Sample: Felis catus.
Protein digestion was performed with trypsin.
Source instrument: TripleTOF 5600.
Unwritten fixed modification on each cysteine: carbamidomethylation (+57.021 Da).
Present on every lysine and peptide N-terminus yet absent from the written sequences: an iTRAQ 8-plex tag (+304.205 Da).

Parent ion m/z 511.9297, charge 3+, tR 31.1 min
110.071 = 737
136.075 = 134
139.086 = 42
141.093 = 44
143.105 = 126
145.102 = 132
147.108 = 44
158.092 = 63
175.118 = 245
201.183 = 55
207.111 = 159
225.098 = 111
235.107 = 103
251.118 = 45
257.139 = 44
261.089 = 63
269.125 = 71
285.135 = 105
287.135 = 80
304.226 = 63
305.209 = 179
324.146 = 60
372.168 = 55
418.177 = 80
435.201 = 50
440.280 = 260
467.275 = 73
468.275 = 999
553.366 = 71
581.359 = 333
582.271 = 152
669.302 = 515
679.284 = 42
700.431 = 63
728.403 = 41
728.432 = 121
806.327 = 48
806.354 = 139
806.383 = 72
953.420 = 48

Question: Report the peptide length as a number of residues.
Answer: It contains 9 residues.

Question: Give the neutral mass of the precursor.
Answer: That works out to 1532.767 Da: (m/z − 1.00728) × 3.

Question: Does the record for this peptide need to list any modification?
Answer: Negative.

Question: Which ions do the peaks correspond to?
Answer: 468.275: b1+ | 110.071: Imm-H | 669.302: y5+ | 581.359: b2+ | 440.280: a1+ | 175.118: y1+ | 207.111: internal-SF-CO | 582.271: y4+ | 806.354: y6+ | 136.075: Imm-Y | 728.432: b3+ | 225.098: internal-HS | 285.135: internal-FH | 235.107: internal-SF | 418.177: y3-NH3+ | 287.135: y2-NH3+ | 553.366: a2+ | 700.431: a3+ | 261.089: internal-ME | 158.092: y1-NH3+ | 372.168: internal-FHS | 435.201: y3+ | 953.420: y7+ | 257.139: internal-FH-CO

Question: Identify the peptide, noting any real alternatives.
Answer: YIFHSFMER
Reliability: secure

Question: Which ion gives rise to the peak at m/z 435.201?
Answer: m/z 435.201 is identified as y3+, representing the last 3 residues (MER), charge 1+.

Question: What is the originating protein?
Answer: Inter-alpha-trypsin inhibitor heavy chain 4 (ITIH4, A0ABI7XZM6), residues 592 to 600.